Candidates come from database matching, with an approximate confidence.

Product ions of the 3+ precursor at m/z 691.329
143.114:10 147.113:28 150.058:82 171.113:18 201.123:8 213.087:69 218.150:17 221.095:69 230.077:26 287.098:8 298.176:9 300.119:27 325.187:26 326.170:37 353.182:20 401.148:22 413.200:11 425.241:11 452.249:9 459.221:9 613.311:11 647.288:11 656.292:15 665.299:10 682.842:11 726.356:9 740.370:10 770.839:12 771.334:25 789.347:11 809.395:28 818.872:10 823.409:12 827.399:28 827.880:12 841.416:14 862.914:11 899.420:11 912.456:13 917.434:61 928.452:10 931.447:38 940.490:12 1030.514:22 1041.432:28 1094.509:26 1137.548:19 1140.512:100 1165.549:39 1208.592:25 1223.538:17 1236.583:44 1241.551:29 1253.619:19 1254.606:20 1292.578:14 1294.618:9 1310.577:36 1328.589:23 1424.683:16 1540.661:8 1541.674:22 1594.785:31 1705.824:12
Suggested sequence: NDGNPATHSFVTSPDLVVAM
Estimated probability: 99%
Could also be: nothing close
PTMs: none
Molecular formula: C89H138N24O31S
Explained intensity: 42%
Backbone bonds with an ion: 9 of 19
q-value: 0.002
From protein: Aconitate hydratase, mitochondrial (SMACR_03518, A0A8S9A201)
Location: 467-486
Measured neutral mass: 2070.965 Da
Cleavage: one end was not made by the enzyme
Order taken from the database: N1-D2, N4-F10, P14-D15, L16-V18
Assigned peaks: 150.058 is y1, 221.095 is y2, 230.077 is b2, 287.098 is b3, 300.119 is internal SPD, 326.170 is internal PDL, 413.200 is internal SPDL, 425.241 is internal PDLV, 656.292 is b13-NH3++, 770.839 is b15++, 818.872 is b16-NH3++, 917.434 is b18-H2O++, 1041.432 is b10, 1140.512 is b11, 1223.538 is b12-H2O, 1241.551 is b12, 1310.577 is b13-H2O, 1328.589 is b13, 1540.661 is b15

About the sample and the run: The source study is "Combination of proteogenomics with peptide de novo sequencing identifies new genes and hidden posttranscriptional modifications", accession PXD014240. Sample source (organism): Sordaria macrospora. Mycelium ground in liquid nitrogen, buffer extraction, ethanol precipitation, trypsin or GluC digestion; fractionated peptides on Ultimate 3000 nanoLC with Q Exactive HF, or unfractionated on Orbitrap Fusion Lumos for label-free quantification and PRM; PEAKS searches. The enzyme used for digestion was trypsin.